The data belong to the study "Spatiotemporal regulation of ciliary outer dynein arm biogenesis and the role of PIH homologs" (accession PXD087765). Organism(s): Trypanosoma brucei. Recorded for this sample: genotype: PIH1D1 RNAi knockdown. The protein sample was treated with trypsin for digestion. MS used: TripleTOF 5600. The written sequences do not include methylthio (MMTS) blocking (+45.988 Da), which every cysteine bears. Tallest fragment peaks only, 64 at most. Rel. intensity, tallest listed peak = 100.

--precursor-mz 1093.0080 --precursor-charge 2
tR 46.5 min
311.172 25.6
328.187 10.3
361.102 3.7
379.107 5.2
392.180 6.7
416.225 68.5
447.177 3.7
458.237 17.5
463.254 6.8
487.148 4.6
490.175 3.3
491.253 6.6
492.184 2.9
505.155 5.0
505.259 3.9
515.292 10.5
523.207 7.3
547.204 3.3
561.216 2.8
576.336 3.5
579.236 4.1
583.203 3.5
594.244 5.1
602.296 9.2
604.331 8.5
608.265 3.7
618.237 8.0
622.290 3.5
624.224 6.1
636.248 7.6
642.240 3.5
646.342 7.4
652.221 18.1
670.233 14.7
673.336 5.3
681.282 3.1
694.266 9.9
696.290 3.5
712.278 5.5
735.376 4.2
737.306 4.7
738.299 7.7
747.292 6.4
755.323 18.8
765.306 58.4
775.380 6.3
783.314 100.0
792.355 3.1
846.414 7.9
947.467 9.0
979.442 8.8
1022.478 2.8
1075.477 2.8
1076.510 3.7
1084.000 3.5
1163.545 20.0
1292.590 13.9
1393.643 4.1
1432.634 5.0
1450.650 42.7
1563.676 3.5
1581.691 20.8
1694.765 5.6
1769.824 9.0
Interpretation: IVDYLMGTESETAEMVPGSR (almost certain, 99%)
Modified residues: none | Error: -2.9 ppm | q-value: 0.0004 | Protein match: AAA ATPase, putative (Tb11.01.4940, Q382K0) | Protein positions: 743-762 | Organism: Trypanosoma brucei | Order taken from the database: I1-D3, P17-R20
Matched peaks:
y4: 416.225
y5 +V: 515.292
y6 +M: 646.342
y7 +E: 775.380
y8 +A: 846.414
y9 +T: 947.467
y10 +E: 1076.510
y11 +S: 1163.545
y12 +E: 1292.590
y13 +T: 1393.643
y14 +G: 1450.650
y15 +M: 1581.691
y16 +L: 1694.765
b3 +IVD: 328.187
b4 +Y: 491.253
b5 +L: 604.331
b6 +M: 735.376
b9 +GTE: 1022.478
b16: 1769.824
y14-H2O: 1432.634
y15-H2O: 1563.676
a4: 463.254
a5: 576.336
precursor-H2O^2+: 1084.000
DYL internal: 392.180
TESE internal: 447.177